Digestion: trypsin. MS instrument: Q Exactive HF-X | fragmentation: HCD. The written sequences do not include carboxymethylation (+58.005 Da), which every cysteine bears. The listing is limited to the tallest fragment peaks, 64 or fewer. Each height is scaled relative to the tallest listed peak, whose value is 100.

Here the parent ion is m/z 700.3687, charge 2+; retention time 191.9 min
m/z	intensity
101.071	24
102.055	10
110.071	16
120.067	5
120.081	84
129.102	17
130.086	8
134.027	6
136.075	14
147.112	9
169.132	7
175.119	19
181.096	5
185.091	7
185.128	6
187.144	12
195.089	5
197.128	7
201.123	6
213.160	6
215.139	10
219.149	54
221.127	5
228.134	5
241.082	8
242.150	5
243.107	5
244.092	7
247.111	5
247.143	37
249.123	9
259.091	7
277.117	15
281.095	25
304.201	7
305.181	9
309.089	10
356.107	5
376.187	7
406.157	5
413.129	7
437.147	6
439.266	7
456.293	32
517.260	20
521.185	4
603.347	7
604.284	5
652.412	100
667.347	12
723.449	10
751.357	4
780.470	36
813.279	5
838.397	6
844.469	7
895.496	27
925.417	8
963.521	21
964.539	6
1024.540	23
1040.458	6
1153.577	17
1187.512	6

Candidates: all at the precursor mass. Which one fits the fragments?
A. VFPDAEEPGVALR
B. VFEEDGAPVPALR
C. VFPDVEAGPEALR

(B)

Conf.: 0.99
What each peak is:
652.412 y6
120.081 Imm-F
219.149 a2
247.143 b2
780.470 y8
456.293 y4
895.496 y9
1024.540 y10
175.119 y1
1153.577 y11
277.117 int. FE
102.055 Imm-E
723.449 y7
249.123 int. FE-CO
241.082 int. EE-H2O
439.266 y4-NH3
169.132 int. PV-CO
376.187 b3
197.128 int. PV
259.091 int. EE
244.092 int. DGA
185.128 int. AL
406.157 int. FEE
521.185 int. FEED